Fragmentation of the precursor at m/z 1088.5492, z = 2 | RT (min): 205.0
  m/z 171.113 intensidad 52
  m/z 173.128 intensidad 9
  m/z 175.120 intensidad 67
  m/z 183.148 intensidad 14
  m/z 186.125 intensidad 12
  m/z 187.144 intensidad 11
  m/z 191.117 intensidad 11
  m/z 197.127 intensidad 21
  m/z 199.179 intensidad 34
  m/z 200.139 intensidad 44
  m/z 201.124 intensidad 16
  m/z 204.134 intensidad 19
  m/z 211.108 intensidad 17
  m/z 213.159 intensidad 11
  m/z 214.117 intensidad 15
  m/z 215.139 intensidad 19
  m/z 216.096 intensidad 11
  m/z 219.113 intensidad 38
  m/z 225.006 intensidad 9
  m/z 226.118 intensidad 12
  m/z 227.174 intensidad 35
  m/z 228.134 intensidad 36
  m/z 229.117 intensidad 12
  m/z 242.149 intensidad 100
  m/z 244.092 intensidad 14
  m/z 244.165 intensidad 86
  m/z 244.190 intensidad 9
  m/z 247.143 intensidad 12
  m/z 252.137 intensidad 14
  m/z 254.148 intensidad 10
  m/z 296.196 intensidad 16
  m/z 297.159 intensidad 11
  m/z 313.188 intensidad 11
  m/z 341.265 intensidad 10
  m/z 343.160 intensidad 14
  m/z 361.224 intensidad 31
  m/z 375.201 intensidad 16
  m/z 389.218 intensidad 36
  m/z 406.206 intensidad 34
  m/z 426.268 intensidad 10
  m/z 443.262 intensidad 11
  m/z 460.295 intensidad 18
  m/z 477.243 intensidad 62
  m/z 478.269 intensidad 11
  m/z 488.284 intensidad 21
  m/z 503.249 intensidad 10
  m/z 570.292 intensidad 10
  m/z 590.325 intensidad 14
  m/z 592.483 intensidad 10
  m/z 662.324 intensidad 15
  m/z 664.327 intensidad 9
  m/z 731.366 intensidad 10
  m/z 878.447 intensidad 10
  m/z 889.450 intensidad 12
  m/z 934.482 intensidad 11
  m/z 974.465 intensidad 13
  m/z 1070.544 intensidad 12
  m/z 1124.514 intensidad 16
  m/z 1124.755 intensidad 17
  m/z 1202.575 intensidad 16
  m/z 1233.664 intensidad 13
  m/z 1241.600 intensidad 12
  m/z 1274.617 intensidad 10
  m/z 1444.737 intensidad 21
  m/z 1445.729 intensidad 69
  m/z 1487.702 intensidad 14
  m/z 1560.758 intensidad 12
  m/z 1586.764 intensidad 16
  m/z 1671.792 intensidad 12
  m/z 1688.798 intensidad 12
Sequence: GLAFVQDPDGYWIEILN(deam)PK
Confidence in the match: medium, 80%
Annotation: 242.149 b3 | 244.165 y2 | 1445.729 y12 | 171.113 b2 | 389.218 b4 | 361.224 a4 | 488.284 b5 | 375.201 internal FVQ | 343.160 internal VQD | 1560.758 y13 | 1671.792 y14-NH3 | 1688.798 y14 | 731.366 b7

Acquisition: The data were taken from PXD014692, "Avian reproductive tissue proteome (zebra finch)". The sample was prepared from Taeniopygia guttata. Sample conditions: run type: fraction series; extract: RIPA buffer protein extract, SDS-PAGE in-gel tryptic digest. Cleavage enzyme: trypsin. Instrument = Q Exactive; fragmentation = HCD.